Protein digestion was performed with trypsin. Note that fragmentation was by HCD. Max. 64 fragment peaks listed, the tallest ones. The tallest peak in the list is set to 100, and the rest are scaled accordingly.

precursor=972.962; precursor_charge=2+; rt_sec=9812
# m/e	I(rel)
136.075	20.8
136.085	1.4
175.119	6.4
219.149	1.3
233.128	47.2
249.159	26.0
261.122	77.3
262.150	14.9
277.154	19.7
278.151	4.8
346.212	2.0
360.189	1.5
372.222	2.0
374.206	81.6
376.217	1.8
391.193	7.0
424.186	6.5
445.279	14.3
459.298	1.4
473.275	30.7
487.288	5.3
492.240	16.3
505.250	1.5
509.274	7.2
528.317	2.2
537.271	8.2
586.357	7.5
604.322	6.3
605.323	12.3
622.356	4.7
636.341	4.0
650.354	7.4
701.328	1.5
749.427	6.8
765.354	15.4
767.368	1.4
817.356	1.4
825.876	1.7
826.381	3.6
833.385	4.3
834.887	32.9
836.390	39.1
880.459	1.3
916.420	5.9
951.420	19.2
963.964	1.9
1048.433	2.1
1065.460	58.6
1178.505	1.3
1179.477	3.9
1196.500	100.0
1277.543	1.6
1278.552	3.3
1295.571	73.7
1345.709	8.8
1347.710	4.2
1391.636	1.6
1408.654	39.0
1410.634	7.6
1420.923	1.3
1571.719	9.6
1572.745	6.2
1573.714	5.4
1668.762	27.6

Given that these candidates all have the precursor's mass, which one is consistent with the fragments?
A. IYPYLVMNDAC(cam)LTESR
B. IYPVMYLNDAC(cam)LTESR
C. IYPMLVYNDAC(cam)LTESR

A = IYPYLVMNDAC(cam)LTESR. Counting the matched b and y ions gives 22 for A, 19 for B and 17 for C.

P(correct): 0.99
Fragment matches: {"136.075": "imm. Y", "175.119": "y1", "233.128": "int YP-CO", "249.159": "a2", "261.122": "int YP", "262.150": "y2", "277.154": "b2", "346.212": "a3", "374.206": "b3", "391.193": "y3", "424.186": "int YPY", "473.275": "int PYLV", "492.240": "y4", "509.274": "a4", "537.271": "b4", "605.323": "y5", "622.356": "a5", "650.354": "b5", "749.427": "b6", "765.354": "y6", "825.876": "y14-H2O²⁺", "826.381": "y14-NH3²⁺", "834.887": "y14²⁺", "836.390": "y7", "880.459": "b7", "916.420": "y15²⁺", "951.420": "y8", "963.964": "parent-H2O²⁺", "1048.433": "y9-NH3", "1065.460": "y9", "1179.477": "y10-NH3", "1196.500": "y10", "1278.552": "y11-NH3", "1295.571": "y11", "1391.636": "y12-NH3", "1408.654": "y12", "1571.719": "y13", "1668.762": "y14"}